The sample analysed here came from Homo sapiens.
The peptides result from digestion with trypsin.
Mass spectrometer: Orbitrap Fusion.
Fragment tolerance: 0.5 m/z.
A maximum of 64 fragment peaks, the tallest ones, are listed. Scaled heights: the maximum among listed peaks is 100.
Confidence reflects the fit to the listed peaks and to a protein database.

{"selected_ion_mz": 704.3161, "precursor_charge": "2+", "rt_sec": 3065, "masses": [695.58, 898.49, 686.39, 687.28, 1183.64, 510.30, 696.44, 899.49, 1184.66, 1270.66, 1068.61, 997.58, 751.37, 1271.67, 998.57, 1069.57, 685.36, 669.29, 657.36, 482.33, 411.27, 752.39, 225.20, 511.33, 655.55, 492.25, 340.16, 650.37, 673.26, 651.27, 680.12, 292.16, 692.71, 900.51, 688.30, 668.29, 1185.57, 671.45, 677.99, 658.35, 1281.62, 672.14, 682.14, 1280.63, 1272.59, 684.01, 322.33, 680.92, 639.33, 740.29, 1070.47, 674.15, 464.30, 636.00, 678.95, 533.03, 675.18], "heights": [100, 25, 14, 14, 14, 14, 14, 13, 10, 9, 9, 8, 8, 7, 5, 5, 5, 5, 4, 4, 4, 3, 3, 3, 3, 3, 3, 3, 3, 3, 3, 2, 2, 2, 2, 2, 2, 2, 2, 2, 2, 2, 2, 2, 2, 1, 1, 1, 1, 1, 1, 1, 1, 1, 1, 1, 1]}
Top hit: HSDAVFT[Dehydrated]DNYTR
Match probability: 0.80
Observed mass: 1406.618 Da
Peak identities:
668.29 y5
751.37 y6 +T[Dehydrated]
898.49 y7 +F
997.58 y8 +V
1068.61 y9 +A
1183.64 y10 +D
1270.66 y11 +S
225.20 b2 +HS
340.16 b3 +D
411.27 b4 +A
510.30 b5 +V
657.36 b6 +F
650.37 y5-H2O
492.25 b5-H2O
639.33 b6-H2O
482.33 a5
695.58 prec-H2O++
511.33 b5 13C
658.35 b6 13C
752.39 y6 13C
899.49 y7 13C
998.57 y8 13C
1069.57 y9 13C
1184.66 y10 13C
1271.67 y11 13C